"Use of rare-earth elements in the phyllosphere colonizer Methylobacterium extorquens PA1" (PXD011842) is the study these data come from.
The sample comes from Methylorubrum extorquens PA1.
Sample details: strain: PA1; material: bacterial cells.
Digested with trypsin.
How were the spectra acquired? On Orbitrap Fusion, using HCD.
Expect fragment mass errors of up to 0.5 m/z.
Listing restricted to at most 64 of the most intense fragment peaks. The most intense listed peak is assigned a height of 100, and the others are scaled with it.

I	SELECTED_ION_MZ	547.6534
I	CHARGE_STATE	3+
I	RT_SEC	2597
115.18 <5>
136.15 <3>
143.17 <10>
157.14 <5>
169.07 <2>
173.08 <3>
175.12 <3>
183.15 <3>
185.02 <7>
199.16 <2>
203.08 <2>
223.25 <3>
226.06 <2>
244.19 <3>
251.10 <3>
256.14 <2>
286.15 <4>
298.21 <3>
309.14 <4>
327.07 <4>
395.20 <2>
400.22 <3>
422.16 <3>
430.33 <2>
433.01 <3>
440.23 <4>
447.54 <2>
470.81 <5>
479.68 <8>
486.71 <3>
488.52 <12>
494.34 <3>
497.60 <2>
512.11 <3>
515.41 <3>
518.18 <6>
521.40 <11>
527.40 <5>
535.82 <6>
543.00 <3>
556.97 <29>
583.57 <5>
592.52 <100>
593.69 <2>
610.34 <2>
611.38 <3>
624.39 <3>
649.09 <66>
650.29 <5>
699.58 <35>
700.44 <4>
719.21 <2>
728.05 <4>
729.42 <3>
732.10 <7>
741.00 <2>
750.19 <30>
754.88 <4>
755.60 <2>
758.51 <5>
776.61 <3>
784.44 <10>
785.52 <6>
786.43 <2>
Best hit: [Carbamyl]-AETLVKLGSALPSRR
Chance of being right: 0.85
Other contenders: none found
Modified residues: carbamylation on the N-terminus; Chemical formula: C70H125N23O22; Theoretical neutral mass: 1639.9370 Da; Precursor error: +0.9 ppm; From protein: Initiator Rep protein domain-containing protein (KEC54_11120, A0AAX3WN96); Position in protein: 297-311; Taxon: Methylorubrum extorquens; Observed mass: 1639.938 Da; Order taken from the database: V5-L11, P12-R14
Explained peaks: y11(2+) at 592.52, y12(2+) at 649.09, y6 or y13(2+) at 699.58, b1 at 115.18, y1 at 175.12, b2 at 244.19, y4 at 515.41